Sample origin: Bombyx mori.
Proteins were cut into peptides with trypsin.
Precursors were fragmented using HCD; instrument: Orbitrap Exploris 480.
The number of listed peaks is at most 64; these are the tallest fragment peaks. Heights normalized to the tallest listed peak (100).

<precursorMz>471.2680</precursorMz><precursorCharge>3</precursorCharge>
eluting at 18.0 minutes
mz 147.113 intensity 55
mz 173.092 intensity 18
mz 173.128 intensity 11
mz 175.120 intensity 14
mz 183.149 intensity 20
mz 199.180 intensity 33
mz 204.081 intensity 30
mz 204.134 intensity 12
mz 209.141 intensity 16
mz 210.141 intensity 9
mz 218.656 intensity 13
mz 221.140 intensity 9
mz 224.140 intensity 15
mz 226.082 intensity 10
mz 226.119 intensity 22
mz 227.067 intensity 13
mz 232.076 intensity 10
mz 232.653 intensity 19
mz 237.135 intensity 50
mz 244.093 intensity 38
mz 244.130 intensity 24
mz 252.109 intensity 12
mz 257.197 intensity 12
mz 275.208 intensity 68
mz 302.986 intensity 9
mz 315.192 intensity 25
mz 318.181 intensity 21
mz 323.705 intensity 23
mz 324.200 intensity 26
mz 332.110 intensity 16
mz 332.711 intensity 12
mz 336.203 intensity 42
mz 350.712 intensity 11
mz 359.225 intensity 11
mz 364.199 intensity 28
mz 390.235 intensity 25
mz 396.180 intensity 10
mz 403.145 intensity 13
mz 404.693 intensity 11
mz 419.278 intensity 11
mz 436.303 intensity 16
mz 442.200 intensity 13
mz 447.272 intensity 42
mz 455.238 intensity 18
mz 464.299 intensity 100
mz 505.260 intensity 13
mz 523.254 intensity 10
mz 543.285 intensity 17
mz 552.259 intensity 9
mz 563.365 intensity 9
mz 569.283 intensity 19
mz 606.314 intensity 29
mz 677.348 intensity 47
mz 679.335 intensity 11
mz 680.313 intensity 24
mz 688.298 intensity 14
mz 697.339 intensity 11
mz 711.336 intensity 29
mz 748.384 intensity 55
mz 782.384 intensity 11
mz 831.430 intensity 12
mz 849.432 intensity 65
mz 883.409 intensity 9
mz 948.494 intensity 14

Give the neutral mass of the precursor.
1410.782 Da. Working: subtract the proton mass 1.00728 from the m/z, then multiply by 3.

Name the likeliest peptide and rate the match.
KVVHVTAATDDKK
Probability: 99%

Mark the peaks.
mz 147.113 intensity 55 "y1"
mz 173.092 intensity 18 "internal TA"
mz 173.128 intensity 11 "unassigned"
mz 175.120 intensity 14 "unassigned"
mz 183.149 intensity 20 "unassigned"
mz 199.180 intensity 33 "unassigned"
mz 204.081 intensity 30 "unassigned"
mz 204.134 intensity 12 "unassigned"
mz 209.141 intensity 16 "internal VH-CO"
mz 210.141 intensity 9 "unassigned"
mz 218.656 intensity 13 "unassigned"
mz 221.140 intensity 9 "unassigned"
mz 224.140 intensity 15 "b4-NH3++"
mz 226.082 intensity 10 "unassigned"
mz 226.119 intensity 22 "unassigned"
mz 227.067 intensity 13 "unassigned"
mz 232.076 intensity 10 "unassigned"
mz 232.653 intensity 19 "b4++"
mz 237.135 intensity 50 "internal VH"
mz 244.093 intensity 38 "unassigned"
mz 244.130 intensity 24 "y4-H2O++"
mz 252.109 intensity 12 "unassigned"
mz 257.197 intensity 12 "y2-H2O"
mz 275.208 intensity 68 "y2"
mz 302.986 intensity 9 "unassigned"
mz 315.192 intensity 25 "unassigned"
mz 318.181 intensity 21 "unassigned"
mz 323.705 intensity 23 "b6-H2O++"
mz 324.200 intensity 26 "b6-NH3++"
mz 332.110 intensity 16 "internal TDD"
mz 332.711 intensity 12 "b6++"
mz 336.203 intensity 42 "internal VVH"
mz 350.712 intensity 11 "unassigned"
mz 359.225 intensity 11 "b7-H2O++"
mz 364.199 intensity 28 "unassigned"
mz 390.235 intensity 25 "y3"
mz 396.180 intensity 10 "unassigned"
mz 403.145 intensity 13 "internal ATDD"
mz 404.693 intensity 11 "unassigned"
mz 419.278 intensity 11 "unassigned"
mz 436.303 intensity 16 "a4"
mz 442.200 intensity 13 "unassigned"
mz 447.272 intensity 42 "b4-NH3"
mz 455.238 intensity 18 "unassigned"
mz 464.299 intensity 100 "b4"
mz 505.260 intensity 13 "y4"
mz 523.254 intensity 10 "unassigned"
mz 543.285 intensity 17 "y10++"
mz 552.259 intensity 9 "unassigned"
mz 563.365 intensity 9 "b5"
mz 569.283 intensity 19 "unassigned"
mz 606.314 intensity 29 "y5"
mz 677.348 intensity 47 "y6"
mz 679.335 intensity 11 "unassigned"
mz 680.313 intensity 24 "unassigned"
mz 688.298 intensity 14 "unassigned"
mz 697.339 intensity 11 "unassigned"
mz 711.336 intensity 29 "unassigned"
mz 748.384 intensity 55 "y7"
mz 782.384 intensity 11 "unassigned"
mz 831.430 intensity 12 "y8-H2O"
mz 849.432 intensity 65 "y8"
mz 883.409 intensity 9 "unassigned"
mz 948.494 intensity 14 "y9"